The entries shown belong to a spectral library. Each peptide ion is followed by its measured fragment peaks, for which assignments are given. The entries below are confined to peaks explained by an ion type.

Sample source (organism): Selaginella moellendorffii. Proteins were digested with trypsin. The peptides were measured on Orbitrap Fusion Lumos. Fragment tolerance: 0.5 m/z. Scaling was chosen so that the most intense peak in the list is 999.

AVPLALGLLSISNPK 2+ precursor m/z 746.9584
m/z:1135.94, intensity:999, id:b(12)
m/z:662.22, intensity:747, id:y(13)^2
m/z:358.28, intensity:399, id:y(3)
m/z:1136.92, intensity:362, id:b(12) 13C
m/z:848.77, intensity:339, id:b(9)
m/z:645.54, intensity:316, id:y(6)
m/z:928.76, intensity:183, id:y(9)
m/z:1117.94, intensity:176, id:b(12)-H2O
m/z:735.60, intensity:157, id:b(8)
m/z:935.80, intensity:141, id:b(10)
m/z:1231.97, intensity:140, id:b(13)-H2O
m/z:1030.85, intensity:116, id:b(11)-H2O
m/z:558.47, intensity:111, id:y(5)
m/z:1249.96, intensity:105, id:b(13)
m/z:758.56, intensity:102, id:y(7)
m/z:565.49, intensity:100, id:b(6)
m/z:646.53, intensity:100, id:y(6) 13C
m/z:849.81, intensity:94, id:b(9) 13C
m/z:738.27, intensity:84, id:prec-H2O^2
m/z:445.38, intensity:73, id:y(4)
m/z:1048.92, intensity:71, id:b(11)
m/z:871.70, intensity:64, id:y(8)
m/z:1118.93, intensity:62, id:b(12)-H2O 13C
m/z:359.20, intensity:61, id:y(3) 13C
m/z:1041.80, intensity:60, id:y(10)
m/z:929.81, intensity:59, id:y(9) 13C
m/z:1031.85, intensity:58, id:b(11)-H2O 13C
m/z:936.82, intensity:51, id:b(10) 13C
m/z:622.58, intensity:50, id:b(7)
m/z:244.23, intensity:49, id:y(2)
m/z:341.30, intensity:47, id:y(3)-NH3
m/z:917.69, intensity:42, id:b(10)-H2O
m/z:759.54, intensity:37, id:y(7) 13C
m/z:1251.04, intensity:36, id:b(13) 13C
m/z:1323.08, intensity:31, id:y(13)
m/z:1042.85, intensity:31, id:y(10) 13C
m/z:1049.92, intensity:27, id:b(11) 13C
m/z:820.73, intensity:26, id:a(9)
m/z:452.42, intensity:25, id:b(5)
m/z:872.71, intensity:20, id:y(8) 13C
m/z:559.56, intensity:19, id:y(5) 13C
m/z:736.69, intensity:17, id:b(8) 13C
m/z:623.52, intensity:17, id:b(7) 13C
m/z:566.54, intensity:16, id:b(6) 13C
Certainty: 0.99

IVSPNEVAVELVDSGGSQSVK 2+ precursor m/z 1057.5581
m/z:951.80, intensity:999, id:y(19)^2
m/z:1205.83, intensity:721, id:y(12)
m/z:864.62, intensity:698, id:y(9)
m/z:908.13, intensity:621, id:y(18)^2
m/z:1376.03, intensity:620, id:y(14)
m/z:963.60, intensity:609, id:y(10)
m/z:1304.93, intensity:565, id:y(13)
m/z:1376.97, intensity:420, id:y(14) 13C
m/z:1076.74, intensity:420, id:y(11)
m/z:1206.84, intensity:317, id:y(12) 13C
m/z:964.58, intensity:311, id:y(10) 13C
m/z:1151.85, intensity:293, id:b(11)
m/z:865.58, intensity:243, id:y(9) 13C
m/z:749.59, intensity:215, id:y(8)
m/z:1250.93, intensity:210, id:b(12)
m/z:662.54, intensity:204, id:y(7)
m/z:1152.76, intensity:171, id:b(11) 13C
m/z:1077.78, intensity:166, id:y(11) 13C
m/z:1020.73, intensity:162, id:b(10)-H2O
m/z:1475.10, intensity:161, id:y(15)
m/z:1305.99, intensity:143, id:y(13) 13C
Certainty: 0.99

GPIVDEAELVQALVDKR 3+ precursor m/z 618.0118
m/z:793.33, intensity:999, id:y(14)^2
m/z:743.75, intensity:728, id:y(13)^2
m/z:849.88, intensity:344, id:y(15)^2
m/z:599.26, intensity:74, id:y(16)^3
m/z:685.93, intensity:53, id:y(12)^2
m/z:339.29, intensity:40, id:a(4)
m/z:268.20, intensity:36, id:b(3)
m/z:367.28, intensity:33, id:b(4)
m/z:303.35, intensity:32, id:y(2)
m/z:585.96, intensity:26, id:y(10)^2
Certainty: 0.99